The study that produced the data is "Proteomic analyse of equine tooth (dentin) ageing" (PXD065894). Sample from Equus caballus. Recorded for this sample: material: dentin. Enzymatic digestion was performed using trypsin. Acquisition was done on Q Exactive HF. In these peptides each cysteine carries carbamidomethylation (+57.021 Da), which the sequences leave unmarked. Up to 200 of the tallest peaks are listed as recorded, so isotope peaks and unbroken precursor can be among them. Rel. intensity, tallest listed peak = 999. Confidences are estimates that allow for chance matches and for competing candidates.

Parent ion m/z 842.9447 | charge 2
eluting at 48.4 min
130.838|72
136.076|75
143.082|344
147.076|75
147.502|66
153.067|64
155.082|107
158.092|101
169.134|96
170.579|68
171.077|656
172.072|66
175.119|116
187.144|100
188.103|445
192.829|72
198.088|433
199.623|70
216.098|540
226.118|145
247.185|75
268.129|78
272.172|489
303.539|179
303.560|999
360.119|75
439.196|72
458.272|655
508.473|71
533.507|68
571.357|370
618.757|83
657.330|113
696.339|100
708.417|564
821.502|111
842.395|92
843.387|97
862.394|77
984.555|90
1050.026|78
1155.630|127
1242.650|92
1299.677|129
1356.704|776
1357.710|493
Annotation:
175.119,y1
272.172,y2
458.272,y4
571.357,y5
708.417,y6
821.502,y7
984.555,y8
1155.630,y10
1242.650,y11
1299.677,y12
1356.704,y13
216.098,b2
158.092,y1-NH3
198.088,b2-H2O
188.103,a2
172.072,internal GN
136.076,imm Y
1357.710,y13 isotope
Best match: NTLGGSGNYLHLSVPR (confidence 0.99)
Formula: C73H117N23O23 | Error: +3.3 ppm | Bond coverage: 12 of 15 | Source protein: Complement C3 (C3, A0A9L0RG95) | Location: 519-534 | Neutral mass: 1683.875 Da | Peptide ends: one end was not made by the enzyme | Order taken from the database: N1-T2, G7-N8, S13-V14